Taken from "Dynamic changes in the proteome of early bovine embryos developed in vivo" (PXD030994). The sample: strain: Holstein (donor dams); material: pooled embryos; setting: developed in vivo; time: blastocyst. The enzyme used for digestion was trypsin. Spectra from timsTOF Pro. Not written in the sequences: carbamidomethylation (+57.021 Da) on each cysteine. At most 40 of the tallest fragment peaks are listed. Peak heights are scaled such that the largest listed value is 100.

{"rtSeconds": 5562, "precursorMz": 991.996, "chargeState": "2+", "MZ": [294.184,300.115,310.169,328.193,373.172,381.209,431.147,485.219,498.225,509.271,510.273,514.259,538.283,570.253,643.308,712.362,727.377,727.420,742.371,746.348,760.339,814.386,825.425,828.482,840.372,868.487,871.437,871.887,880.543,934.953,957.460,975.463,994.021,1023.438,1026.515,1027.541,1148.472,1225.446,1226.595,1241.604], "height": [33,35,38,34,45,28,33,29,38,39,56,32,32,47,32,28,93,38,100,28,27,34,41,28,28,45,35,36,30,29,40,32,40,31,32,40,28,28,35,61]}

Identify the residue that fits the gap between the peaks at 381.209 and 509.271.
The interval measures 128.062 and matches glutamine (Q), residue mass 128.059.

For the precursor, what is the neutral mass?
Result 1981.977 Da; calc: (m/z − 1.00728) × 2.

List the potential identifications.
1. VVEWDIQSGLEAFQSFK: 0.99

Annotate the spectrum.
294.18 y2, 310.17 b3-H2O, 328.19 b3, 381.21 y3, 509.27 y4, 514.26 b4, 727.38 y6, 742.37 b6, 957.46 b8, 1026.52 y9, 1241.60 y11

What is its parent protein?
CD58 molecule (CD58, A0AAA9S547), residues 140 to 156.